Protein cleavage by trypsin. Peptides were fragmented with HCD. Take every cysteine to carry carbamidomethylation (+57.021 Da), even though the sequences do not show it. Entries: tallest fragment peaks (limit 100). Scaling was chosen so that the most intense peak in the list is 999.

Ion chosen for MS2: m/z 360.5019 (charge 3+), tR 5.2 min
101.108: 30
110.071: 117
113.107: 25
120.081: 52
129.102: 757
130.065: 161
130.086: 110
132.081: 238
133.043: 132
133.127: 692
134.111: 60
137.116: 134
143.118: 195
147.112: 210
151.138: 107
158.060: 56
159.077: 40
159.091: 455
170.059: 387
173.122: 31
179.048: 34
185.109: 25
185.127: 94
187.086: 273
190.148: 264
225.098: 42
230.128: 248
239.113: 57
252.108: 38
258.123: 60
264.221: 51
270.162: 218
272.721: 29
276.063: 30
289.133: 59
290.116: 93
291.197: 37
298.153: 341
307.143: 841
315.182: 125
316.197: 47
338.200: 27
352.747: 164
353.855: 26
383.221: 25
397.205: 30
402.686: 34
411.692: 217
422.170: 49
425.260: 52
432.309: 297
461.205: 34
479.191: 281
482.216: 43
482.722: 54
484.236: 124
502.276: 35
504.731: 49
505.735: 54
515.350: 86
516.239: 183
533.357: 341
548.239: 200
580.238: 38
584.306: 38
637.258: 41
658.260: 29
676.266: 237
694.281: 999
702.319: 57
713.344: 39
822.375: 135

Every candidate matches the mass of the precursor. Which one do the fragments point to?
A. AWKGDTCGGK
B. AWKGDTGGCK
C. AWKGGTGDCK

Answer: C

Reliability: high
Interpreted peaks:
694.28 → y7
307.14 → y2
129.10 → y1-H2O
159.09 → Imm-W
479.19 → y4
230.13 → a2
676.27 → y7-H2O
411.69 → y8^2+
147.11 → y1
822.38 → y8
133.04 → Imm-C(cam)
130.09 → y1-NH3
290.12 → y2-NH3
258.12 → b2
289.13 → y2-H2O
504.73 → y9^2+
422.17 → y3
637.26 → y6
580.24 → y5
402.69 → y8-H2O^2+
101.11 → Imm-K